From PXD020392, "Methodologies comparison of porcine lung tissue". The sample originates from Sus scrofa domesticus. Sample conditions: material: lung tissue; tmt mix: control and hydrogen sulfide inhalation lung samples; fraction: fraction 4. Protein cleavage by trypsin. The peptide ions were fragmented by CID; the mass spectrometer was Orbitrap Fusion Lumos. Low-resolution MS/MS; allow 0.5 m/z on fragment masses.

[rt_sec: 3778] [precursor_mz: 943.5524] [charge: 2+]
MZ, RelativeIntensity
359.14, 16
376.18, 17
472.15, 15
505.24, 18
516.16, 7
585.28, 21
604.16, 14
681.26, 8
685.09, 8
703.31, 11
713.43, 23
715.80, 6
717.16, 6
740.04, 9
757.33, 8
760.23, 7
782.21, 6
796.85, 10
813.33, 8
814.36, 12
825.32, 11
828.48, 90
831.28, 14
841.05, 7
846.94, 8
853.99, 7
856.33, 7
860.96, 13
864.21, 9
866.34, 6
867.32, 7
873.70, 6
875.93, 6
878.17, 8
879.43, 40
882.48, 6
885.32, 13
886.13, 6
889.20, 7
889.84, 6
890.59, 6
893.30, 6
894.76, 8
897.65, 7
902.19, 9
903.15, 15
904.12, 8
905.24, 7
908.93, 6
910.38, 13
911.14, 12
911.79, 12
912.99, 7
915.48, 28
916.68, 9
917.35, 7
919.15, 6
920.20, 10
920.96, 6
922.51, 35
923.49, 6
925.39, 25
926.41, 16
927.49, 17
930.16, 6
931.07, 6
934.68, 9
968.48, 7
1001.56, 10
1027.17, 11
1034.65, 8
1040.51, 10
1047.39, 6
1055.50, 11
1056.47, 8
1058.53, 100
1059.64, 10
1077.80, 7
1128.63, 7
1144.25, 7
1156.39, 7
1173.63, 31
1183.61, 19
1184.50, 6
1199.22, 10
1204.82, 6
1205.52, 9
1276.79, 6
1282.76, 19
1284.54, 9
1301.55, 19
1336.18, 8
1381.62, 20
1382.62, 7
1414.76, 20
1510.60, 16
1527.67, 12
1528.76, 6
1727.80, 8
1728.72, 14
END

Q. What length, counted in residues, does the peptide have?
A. Length: 13 residues.

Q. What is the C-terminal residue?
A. Lysine (K).

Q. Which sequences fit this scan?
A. [TMT6plex]-EILQDGGLQVVEK[TMT6plex], 0.99

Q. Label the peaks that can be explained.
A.
- 376.18: y(1)
- 505.24: y(2)
- 604.16: y(3)
- 703.31: y(4)
- 831.28: y(5)
- 1001.56: y(7)
- 1058.53: y(8)
- 1173.63: y(9)
- 1301.55: y(10)
- 1414.76: y(11)
- 1527.67: y(12)
- 359.14: b(1)
- 472.15: b(2)
- 585.28: b(3)
- 713.43: b(4)
- 828.48: b(5)
- 885.32: b(6)
- 1055.50: b(8)
- 1183.61: b(9)
- 1282.76: b(10)
- 1381.62: b(11)
- 1510.60: b(12)
- 813.33: y(5)-H2O
- 814.36: y(5)-NH3
- 927.49: y(6)-NH3
- 1040.51: y(8)-H2O
- 1284.54: y(10)-NH3
- 867.32: b(6)-H2O
- 925.39: b(7)-NH3
- 934.68: prec-H2O(2+)
- 886.13: b(6) 13C
- 926.41: b(7)-NH3 13C
- 1056.47: b(8) 13C
- 1059.64: y(8) 13C
- 1184.50: b(9) 13C
- 1382.62: b(11) 13C
- 1528.76: y(12) 13C

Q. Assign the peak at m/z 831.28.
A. Ion y(5) is the peak at m/z 831.28: the last 5 residues (QVVEK), charge 1+.

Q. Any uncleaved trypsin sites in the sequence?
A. The peptide contains none.

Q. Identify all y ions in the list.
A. y1, y2, y3, y4, y5, y7, y8, y9, y10, y11 and y12.

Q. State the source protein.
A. D-3-phosphoglycerate dehydrogenase (PHGDH, A5GFY8), residues 21 to 33; the same sequence is also encoded elsewhere (other genes: 7).